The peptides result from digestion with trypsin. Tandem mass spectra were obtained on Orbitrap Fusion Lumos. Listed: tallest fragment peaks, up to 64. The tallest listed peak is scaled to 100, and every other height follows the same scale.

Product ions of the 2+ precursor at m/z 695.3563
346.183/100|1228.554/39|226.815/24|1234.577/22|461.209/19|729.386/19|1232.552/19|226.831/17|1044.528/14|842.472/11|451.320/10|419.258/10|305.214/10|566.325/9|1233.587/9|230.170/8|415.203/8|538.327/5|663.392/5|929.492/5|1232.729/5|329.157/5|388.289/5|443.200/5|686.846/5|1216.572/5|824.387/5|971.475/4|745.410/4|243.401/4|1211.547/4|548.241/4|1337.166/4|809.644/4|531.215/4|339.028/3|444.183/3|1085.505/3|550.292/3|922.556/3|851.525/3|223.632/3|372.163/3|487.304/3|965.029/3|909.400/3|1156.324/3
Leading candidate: (tmtpro)-NFYISN(deam)GNR
Probability correct: 99%
Modifications: a TMTpro tag on the N-terminus and deamidation on N6; Chemical formula: C55[13C]7H93N15[15N]2O19; Calculated mass: 1388.7009 Da; Mass error: -2.1 ppm; Cleavages seen: 6 of 8; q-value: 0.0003; Protein match: Uncharacterized protein (Bd3599, Q6MHF0); Protein positions: 478-486; Protein's organism: Bdellovibrio bacteriovorus
Peak identities:
y3 346.183
y4 461.209
y5 548.241
y7 824.387
b1 419.258
b2 566.325
b3 729.386
b4 842.472
b6 1044.528
y3-NH3 329.157
y4-H2O 443.200
y4-NH3 444.183
y5-NH3 531.215
a2 538.327
prec-NH3²⁺ 686.846
cleaved tag 305.214